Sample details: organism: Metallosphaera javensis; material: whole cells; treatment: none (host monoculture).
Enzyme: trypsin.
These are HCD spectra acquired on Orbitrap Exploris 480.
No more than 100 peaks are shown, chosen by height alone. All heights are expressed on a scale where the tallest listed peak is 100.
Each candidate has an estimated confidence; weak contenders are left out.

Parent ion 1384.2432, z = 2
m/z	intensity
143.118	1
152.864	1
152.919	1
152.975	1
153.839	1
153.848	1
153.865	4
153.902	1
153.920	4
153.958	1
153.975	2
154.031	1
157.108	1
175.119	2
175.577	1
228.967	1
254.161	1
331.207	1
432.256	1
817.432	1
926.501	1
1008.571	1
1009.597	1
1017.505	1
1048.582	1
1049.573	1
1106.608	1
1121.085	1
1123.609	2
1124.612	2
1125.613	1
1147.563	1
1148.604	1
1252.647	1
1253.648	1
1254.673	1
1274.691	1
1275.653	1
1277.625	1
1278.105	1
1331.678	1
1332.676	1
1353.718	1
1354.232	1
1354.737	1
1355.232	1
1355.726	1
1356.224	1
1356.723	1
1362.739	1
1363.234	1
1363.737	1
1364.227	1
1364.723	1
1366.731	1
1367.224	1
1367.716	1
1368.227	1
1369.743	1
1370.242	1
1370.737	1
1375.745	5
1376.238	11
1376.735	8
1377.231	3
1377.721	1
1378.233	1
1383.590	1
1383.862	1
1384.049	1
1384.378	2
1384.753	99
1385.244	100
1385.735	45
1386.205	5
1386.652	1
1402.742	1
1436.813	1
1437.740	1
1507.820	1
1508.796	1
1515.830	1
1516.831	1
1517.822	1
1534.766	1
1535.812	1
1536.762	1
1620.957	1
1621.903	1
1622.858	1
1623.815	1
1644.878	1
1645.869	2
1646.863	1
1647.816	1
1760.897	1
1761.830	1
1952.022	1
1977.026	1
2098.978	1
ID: RPIVVVQSEDELAAINMASGAALTGVR (0.99)
PTMs: none; Molecular formula: C118H203N35O39S; Precursor mass error: +0.7 ppm; Backbone bonds with an ion: 9 of 26; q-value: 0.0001; Order not shown by the fragments: R1-P2, I3-E9, I15-L23, G25-V26
Labelled peaks:
mz,ion
157.11,y1-H2O
175.12,y1
254.16,b2
331.21,y3
432.26,y4
1008.57,b9
1123.61,b10
1124.61,b10 13C
1125.61,b10 13C2
1252.65,b11
1375.75,parent-NH3++
1376.24,parent-NH3++ 13C
1376.74,parent-NH3++ 13C2
1377.23,parent-NH3++ 13C3
1402.74,y15
1507.82,b14
1515.83,y16
1516.83,y16 13C
1517.82,y16 13C2
1644.88,y17
1645.87,y17 13C
1646.86,y17 13C2